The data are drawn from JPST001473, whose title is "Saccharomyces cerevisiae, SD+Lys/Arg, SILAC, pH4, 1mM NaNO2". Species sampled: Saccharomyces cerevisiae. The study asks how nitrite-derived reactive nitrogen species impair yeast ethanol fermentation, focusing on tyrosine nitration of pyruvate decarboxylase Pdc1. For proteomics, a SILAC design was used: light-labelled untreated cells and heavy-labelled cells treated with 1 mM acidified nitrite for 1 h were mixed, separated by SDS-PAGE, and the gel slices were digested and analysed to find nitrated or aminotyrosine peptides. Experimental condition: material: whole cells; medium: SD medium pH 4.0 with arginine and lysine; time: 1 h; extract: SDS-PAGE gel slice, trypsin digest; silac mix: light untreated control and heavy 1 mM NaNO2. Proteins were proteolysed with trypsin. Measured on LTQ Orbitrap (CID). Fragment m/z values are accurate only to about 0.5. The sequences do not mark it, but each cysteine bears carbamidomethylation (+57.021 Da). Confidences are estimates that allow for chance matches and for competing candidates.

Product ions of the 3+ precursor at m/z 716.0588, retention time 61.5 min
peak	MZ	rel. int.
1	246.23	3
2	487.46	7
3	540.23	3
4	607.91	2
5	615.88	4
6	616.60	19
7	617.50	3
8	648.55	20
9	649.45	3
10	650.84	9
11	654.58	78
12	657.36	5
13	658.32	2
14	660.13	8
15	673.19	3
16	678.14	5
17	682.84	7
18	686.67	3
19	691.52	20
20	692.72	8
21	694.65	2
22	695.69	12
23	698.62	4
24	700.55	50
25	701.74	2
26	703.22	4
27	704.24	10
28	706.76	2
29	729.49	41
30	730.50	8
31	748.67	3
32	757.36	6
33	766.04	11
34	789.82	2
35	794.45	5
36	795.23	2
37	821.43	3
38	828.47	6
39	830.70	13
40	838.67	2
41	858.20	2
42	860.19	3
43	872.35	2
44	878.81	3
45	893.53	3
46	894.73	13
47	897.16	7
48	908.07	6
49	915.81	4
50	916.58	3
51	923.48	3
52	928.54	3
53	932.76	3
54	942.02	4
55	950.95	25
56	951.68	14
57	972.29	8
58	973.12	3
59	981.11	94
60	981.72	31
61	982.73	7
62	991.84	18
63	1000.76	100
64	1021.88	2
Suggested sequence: NAPAWFKLSSESVIEQIVK 0.99
Calculated mass: 2145.1470 Da | Bond coverage: 12 of 18 | Protein match: Small ribosomal subunit protein uS15 (RPS13, P05756) | Position in protein: 21-39 | Species: Saccharomyces cerevisiae | Residues whose order the peaks leave open: N1-A2, F6-L8, S9-S12
Fragment matches: 246.23 y(2) | 487.46 y(4) | 540.23 b(5) | 616.60 y(5) or b(11)^2 | 650.84 b(12)-H2O^2 | 654.58 y(17)^3 | 660.13 b(12)^2 | 700.55 b(13)-H2O^2 | 729.49 y(6) | 766.04 b(14)^2 | 830.70 b(15)^2 | 894.73 b(16)^2 | 897.16 y(15)^2 | 928.54 b(8) | 932.76 y(16)^2 | 950.95 b(17)^2 | 972.29 y(17)-H2O^2 | 981.11 y(17)^2 | 991.84 b(18)-H2O^2 | 1000.76 b(18)^2